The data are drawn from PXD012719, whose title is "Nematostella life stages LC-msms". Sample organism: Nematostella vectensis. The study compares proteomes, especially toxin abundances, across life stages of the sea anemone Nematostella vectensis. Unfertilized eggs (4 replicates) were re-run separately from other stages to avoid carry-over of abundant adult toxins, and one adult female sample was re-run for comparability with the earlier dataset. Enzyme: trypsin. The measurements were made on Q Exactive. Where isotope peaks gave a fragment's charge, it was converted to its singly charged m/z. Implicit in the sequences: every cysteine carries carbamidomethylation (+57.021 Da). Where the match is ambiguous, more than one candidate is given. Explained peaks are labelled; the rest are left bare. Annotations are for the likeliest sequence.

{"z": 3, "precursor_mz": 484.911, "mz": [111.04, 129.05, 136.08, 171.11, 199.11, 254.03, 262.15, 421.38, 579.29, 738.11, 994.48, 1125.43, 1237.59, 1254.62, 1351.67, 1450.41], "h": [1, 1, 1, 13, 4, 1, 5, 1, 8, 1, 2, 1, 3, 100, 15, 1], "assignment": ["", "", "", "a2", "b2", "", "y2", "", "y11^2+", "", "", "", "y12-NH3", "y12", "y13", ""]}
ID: TPPGAGRPEAQESR
Match probability: 90%
Modified residues: none
Chemical formula: C59H97N21O22
Theoretical neutral mass: 1451.7117 Da
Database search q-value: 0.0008
Protein's organism: Nematostella vectensis
Observed mass: 1451.711 Da